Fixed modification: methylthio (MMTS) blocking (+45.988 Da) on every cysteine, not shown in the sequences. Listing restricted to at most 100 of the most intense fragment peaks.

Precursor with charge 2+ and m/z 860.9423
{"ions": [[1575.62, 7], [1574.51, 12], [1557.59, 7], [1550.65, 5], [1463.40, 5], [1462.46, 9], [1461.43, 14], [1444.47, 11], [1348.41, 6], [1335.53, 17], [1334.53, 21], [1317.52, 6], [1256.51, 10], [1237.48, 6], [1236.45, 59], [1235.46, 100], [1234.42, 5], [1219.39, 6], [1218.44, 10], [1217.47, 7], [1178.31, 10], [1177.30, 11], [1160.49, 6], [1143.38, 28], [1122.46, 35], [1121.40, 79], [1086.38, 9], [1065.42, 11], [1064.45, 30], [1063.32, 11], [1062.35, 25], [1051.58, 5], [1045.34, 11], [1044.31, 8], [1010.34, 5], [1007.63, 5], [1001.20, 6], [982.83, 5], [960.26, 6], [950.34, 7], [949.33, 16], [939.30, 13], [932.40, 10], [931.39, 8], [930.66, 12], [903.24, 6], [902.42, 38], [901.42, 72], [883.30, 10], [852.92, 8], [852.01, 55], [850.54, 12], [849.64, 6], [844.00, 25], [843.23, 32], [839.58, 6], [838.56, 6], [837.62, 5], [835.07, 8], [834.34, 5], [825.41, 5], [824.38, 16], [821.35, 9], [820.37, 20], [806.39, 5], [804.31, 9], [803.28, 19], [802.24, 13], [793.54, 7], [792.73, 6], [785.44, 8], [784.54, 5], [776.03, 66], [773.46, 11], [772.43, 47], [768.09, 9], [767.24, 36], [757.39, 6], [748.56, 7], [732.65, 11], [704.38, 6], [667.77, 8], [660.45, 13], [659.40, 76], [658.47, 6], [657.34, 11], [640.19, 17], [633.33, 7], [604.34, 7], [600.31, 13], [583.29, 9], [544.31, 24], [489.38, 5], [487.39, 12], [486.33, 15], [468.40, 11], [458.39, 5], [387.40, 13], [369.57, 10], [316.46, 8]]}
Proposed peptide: AVSEVNGYEIDGNILK, confident, 99%
Modified residues: none
Theoretical neutral mass: 1719.8679 Da
Error: +1.2 ppm
Observed mass: 1719.870 Da
Order not shown by the fragments: A1-V2, S3-E4
Interpreted peaks: {"544.31": "y5+", "659.40": "y6+ +D", "772.43": "y7+ +I", "901.42": "y8+ +E", "1064.45": "y9+ +Y", "1121.40": "y10+ +G", "1235.46": "y11+ +N", "1334.53": "y12+ +V", "667.77": "y12++", "1550.65": "y14+ +SE", "776.03": "y14++", "486.33": "b5+", "600.31": "b6+ +N", "657.34": "b7+ +G", "820.37": "b8+ +Y", "949.33": "b9+ +E", "1062.35": "b10+ +I", "1177.30": "b11+ +D", "1234.42": "b12+ +G", "1348.41": "b13+ +N", "1461.43": "b14+ +I", "1574.51": "b15+ +L", "1218.44": "y11-NH3+", "1317.52": "y12-NH3+", "583.29": "b6-NH3+", "640.19": "b7-NH3+", "802.24": "b8-H2O+", "803.28": "b8-NH3+", "931.39": "b9-H2O+", "932.40": "b9-NH3+", "1044.31": "b10-H2O+", "1045.34": "b10-NH3+", "1160.49": "b11-NH3+", "1444.47": "b14-NH3+", "1557.59": "b15-NH3+", "852.01": "precursor-H2O++", "658.47": "b7+ isotope", "660.45": "y6+ isotope", "773.46": "y7+ isotope", "804.31": "b8-NH3+ isotope", "821.35": "b8+ isotope", "902.42": "y8+ isotope", "950.34": "b9+ isotope", "1063.32": "b10+ isotope", "1065.42": "y9+ isotope", "1122.46": "y10+ isotope", "1178.31": "b11+ isotope", "1219.39": "y11-NH3+ isotope", "1236.45": "y11+ isotope", "1335.53": "y12+ isotope", "1462.46": "b14+ isotope", "1575.62": "b15+ isotope"}

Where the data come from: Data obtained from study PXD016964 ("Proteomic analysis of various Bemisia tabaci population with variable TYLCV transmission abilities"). Derived from Bemisia tabaci. Conditions of this sample: material: whole adult insects; medium: cotton seedlings. Protease for the digest: trypsin. The mass spectrometer was LTQ Orbitrap Velos. Fragment tolerance: 0.5 m/z.